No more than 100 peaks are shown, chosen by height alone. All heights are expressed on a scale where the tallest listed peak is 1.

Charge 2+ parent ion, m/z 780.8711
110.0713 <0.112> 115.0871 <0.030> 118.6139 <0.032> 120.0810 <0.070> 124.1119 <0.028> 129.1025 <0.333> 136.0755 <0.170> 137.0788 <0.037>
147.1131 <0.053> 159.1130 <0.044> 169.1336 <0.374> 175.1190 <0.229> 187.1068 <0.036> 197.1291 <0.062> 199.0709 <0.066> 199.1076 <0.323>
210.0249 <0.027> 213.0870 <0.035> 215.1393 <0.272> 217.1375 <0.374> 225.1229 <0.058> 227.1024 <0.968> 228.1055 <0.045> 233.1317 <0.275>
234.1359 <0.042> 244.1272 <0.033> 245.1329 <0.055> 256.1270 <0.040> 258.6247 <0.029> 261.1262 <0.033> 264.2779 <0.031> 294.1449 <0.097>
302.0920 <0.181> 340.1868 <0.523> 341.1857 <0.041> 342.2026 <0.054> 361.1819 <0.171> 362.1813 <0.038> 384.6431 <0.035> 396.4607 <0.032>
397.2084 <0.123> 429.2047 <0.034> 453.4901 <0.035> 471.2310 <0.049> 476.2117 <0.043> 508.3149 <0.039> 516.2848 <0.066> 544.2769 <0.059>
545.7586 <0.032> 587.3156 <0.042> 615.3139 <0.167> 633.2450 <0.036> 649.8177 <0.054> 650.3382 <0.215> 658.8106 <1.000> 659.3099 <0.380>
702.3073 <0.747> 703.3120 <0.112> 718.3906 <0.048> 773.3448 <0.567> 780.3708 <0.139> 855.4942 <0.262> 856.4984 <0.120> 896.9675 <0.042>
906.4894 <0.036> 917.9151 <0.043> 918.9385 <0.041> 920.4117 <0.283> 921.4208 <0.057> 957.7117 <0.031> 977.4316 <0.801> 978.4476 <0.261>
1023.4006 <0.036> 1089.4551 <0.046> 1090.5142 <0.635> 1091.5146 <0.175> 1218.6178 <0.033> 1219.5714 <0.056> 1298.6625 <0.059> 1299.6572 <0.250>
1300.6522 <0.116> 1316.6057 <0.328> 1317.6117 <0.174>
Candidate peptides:
1) LMPELGFAPEDADR	0.99
Modified residues: none
Formula: C68H105N17O23S
Mass error: -0.9 ppm
Share of listed intensity explained: 64%
Bond coverage: 10 of 13
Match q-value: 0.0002
Neutral mass: 1559.728 Da
Assignments: y1 175.1190, y3 361.1819, y4 476.2117, y6 702.3073, y7 773.3448, y8 920.4117, y9 977.4316, y10 1090.5142, y10 2+ 545.7586, y11 1219.5714, y12 1316.6057, y12 2+ 658.8106, b2 245.1329, b4 471.2310, a2 217.1375, internal-PE-CO 199.1076, internal-PE 227.1024, internal-PEL 340.1868, internal-PELG 397.2084, internal-PELGF 544.2769, internal-PELGFA 615.3139, imm F 120.0810, internal-PE 13C 228.1055, y3 13C 362.1813, y12 2+ 13C 659.3099, y6 13C 703.3120, y8 13C 921.4208, y10 13C 1091.5146, y12 13C 1317.6117

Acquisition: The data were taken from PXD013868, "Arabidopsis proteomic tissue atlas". Species sampled: Arabidopsis thaliana. Sample conditions: strain: Columbia-0; genotype: wild type. Protein cleavage by trypsin. MS2 spectra: HCD, acquired on Q Exactive HF.